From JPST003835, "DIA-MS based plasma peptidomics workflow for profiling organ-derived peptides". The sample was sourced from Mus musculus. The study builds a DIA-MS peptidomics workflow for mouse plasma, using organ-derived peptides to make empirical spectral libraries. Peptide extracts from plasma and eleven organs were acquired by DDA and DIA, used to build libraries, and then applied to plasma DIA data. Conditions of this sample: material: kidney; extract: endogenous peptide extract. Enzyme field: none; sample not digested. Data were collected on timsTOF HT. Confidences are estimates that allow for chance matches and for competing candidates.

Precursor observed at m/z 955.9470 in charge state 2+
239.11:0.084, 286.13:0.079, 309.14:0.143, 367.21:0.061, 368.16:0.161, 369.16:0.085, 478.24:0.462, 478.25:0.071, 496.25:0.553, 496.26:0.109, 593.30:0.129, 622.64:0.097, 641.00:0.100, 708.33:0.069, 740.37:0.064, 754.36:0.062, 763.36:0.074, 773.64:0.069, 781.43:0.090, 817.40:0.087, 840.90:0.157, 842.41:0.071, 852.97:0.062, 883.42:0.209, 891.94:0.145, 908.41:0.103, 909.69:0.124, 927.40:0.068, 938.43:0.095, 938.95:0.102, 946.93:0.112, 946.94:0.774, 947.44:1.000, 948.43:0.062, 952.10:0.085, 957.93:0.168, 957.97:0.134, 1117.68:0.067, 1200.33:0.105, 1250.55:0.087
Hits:
1. ETHKPLGDWRYSYMQ | very likely
PTMs: none; Formula: C86H123N23O25S; Explained intensity: 55%; Cleavages seen: 5 of 14; Source protein: Delta-1-pyrroline-5-carboxylate dehydrogenase, mitochondrial (Aldh4a1, Q8CHT0); Position in protein: 548-562
Ion assignments:
367.21  internal-THK
368.16  b3
478.24  b4-18
496.25  b4
593.30  b5
708.33  y11^2+
763.36  y12-18^2+
817.40  b13^2+
840.90  y13^2+
946.94  precursor-18^2+
947.44  precursor-17^2+